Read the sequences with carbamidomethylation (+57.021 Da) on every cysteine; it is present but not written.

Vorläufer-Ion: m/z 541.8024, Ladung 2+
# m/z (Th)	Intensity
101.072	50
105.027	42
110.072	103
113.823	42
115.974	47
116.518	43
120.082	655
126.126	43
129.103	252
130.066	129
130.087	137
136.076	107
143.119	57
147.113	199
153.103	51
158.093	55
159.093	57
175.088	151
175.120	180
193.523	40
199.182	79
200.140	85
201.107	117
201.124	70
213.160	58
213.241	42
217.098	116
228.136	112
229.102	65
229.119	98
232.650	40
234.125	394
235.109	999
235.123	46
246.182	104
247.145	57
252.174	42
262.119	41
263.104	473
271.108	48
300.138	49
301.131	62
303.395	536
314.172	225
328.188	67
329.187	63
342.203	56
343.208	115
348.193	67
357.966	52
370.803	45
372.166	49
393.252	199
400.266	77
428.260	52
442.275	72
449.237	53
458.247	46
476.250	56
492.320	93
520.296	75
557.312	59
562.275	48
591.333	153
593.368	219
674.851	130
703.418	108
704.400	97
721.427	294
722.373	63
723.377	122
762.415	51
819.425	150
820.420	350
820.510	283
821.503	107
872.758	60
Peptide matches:
1. DFVQTVFVK: 0.99
Modifications: none; Formula: C52H79N11O14; Mass error: +8.7 ppm; Intensity explained: 40%; Cleavages seen: 7 of 8; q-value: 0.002; Source protein: NAD kinase 2, mitochondrial (Nadk2, A0A0B4KEG0); Protein's organism: Drosophila melanogaster; Order taken from the database: D1-F2
Fragment assignments: 101.072 = Q immonium, 120.082 = F immonium, 129.103 = y1-H2O, 130.087 = y1-NH3, 147.113 = y1, 235.109 = a2, 246.182 = y2, 263.104 = b2, 348.193 = int. TVF, 393.252 = y3, 476.250 = int. FVQT, 492.320 = y4, 593.368 = y5, 703.418 = y6-H2O, 704.400 = y6-NH3, 721.427 = y6

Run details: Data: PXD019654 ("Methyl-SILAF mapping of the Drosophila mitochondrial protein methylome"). The specimen is from Drosophila melanogaster. Peptides were generated by digestion with trypsin. Frag. method: HCD.